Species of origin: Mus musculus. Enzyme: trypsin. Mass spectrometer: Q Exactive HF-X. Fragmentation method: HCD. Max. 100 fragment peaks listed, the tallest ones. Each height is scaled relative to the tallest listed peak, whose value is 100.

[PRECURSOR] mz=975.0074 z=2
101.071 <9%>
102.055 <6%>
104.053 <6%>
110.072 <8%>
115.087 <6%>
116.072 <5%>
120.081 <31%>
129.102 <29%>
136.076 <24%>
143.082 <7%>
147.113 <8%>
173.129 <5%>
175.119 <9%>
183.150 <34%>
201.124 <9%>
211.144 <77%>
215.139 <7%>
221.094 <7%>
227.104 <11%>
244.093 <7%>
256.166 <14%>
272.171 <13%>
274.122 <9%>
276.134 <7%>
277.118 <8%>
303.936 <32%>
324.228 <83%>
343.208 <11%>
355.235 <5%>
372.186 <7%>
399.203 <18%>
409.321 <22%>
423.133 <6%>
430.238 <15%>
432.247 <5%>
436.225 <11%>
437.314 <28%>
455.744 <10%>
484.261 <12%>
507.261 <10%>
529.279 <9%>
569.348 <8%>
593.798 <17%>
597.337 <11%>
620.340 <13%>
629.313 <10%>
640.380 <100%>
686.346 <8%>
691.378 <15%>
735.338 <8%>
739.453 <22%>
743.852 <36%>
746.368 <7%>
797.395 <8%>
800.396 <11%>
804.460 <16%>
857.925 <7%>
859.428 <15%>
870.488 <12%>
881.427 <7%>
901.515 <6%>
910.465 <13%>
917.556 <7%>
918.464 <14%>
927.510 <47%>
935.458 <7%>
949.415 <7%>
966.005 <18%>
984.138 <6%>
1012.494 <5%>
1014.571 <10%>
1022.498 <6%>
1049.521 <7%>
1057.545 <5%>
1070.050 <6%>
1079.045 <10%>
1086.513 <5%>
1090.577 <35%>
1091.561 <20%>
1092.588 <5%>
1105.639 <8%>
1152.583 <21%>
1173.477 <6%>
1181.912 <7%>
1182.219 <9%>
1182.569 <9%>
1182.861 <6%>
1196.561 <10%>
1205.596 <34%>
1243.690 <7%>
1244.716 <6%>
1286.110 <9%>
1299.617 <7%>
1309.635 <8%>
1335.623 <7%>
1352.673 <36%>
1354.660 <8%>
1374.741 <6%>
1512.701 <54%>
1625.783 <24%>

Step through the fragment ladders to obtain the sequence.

Precursor (2+) at m/z 975.0074: neutral mass 1948.000 Da.

Start at 19.018 (water plus a proton) and follow the y series from the C-terminus:
y1 175.119: +156.101 = R
y2 272.171: +97.052 = P
y3 343.208: +71.037 = A
y4 430.238: +87.030 = S
y6 640.380: +210.142 = possibly L/I + P (order not shown)
y7 739.453: +99.073 = V
y8 870.488: +131.035 = M
y9 927.510: +57.022 = G
y10 1090.577: +163.067 = Y
y11 1205.596: +115.019 = D
y12 1352.673: +147.077 = F
y13 1512.701: +160.028 = C(+57.02)
y14 1625.783: +113.082 = L/I
Last y ion to whole peptide (MH+): 323.22 = a gap that this step does not resolve

The b series is read from the N-terminus and starts from a proton (1.007):
b2 211.144: +210.137 = possibly L/I + P (order not shown)
b3 324.228: +113.084 = L/I
b4 437.314: +113.086 = L/I
b5 597.337: +160.023 = C(+57.02)
b7 859.428: +262.091 = possibly D + F, or M + M (order not shown)
b8 1022.498: +163.070 = Y
b? 1309.635: +287.137 = possibly M + R, or T + W (order not shown)

Together the steps give [210.137]LLC[+57.0215]FDYGMV[210.142]SAPR, with each open stretch written as its mass. Any L could be I.

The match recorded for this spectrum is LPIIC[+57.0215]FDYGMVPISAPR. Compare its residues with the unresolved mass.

210.137: LP, 210.137 by calculation
210.142: PI, 210.137 by calculation
Calculated mass 1947.995 Da; observed 1948.000 Da.

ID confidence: 99%
Labelled peaks: immonium M 104.053, immonium F 120.081, immonium Y 136.076, IS-28 internal 173.129, y1 175.119, a2 183.150, IS internal 201.124, b2 211.144, YG internal 221.094, y2 272.171, IC[+57.0215] internal 274.122, b3 324.228, y3 343.208, a4 409.321, C[+57.0215]FD internal 423.133, y4 430.238, b4 437.314, y9-17(2+) 455.744, PIIC[+57.0215] internal 484.261, a5 569.348, b5 597.337, y6 640.380, y7 739.453, b7 859.428, y8 870.488, y16(2+) 918.464, y9 927.510, parent-18(2+) 966.005, b8 1022.498, y10 1090.577, y11 1205.596, b11 1309.635, y12-17 1335.623, y12 1352.673, y13 1512.701, y14 1625.783